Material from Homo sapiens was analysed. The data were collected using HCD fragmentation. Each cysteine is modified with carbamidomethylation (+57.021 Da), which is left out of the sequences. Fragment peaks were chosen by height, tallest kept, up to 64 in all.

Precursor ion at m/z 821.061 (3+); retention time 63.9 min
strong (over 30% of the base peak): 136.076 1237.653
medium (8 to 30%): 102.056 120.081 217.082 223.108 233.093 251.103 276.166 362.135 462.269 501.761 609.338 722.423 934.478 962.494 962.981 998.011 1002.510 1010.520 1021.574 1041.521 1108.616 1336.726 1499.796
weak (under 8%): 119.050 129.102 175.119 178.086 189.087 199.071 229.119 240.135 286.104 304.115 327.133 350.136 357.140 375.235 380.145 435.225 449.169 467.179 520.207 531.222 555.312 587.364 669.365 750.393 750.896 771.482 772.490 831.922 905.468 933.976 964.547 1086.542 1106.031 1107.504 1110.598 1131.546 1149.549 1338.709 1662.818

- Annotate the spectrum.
  964.547	y8
1021.574	y9
1108.616	y10
1237.653	y11
1336.726	y12
1499.796	y13
750.393	y13^2+
1662.818	y14
831.922	y14^2+
905.468	y15^2+
933.976	y16^2+
962.494	y17^2+
998.011	y18^2+
1041.521	y19^2+
1106.031	y20^2+
1149.549	y21^2+
251.103	b2
380.145	b3
467.179	b4
233.093	b2-H2O
362.135	b3-H2O
449.169	b4-H2O
520.207	b5-H2O
223.108	a2
189.087	internal SE-CO
199.071	internal SE-H2O
217.082	internal SE
229.119	internal VE
286.104	internal SES-H2O
304.115	internal SES
327.133	internal YY
435.225	internal FSVT
531.222	internal GFYY
102.056	Imm-E
120.081	Imm-F
136.076	Imm-Y
750.896	y13^2+ M+1
934.478	y16^2+ M+1

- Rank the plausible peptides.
  YSESAGGFYYVESGKLFSVTRN
Confidence: high, 99%

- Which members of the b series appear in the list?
  b2, b3 and b4.

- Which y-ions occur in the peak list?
  y8, y9, y10, y11, y12, y13, y14, y15, y16, y17, y18, y19, y20 and y21.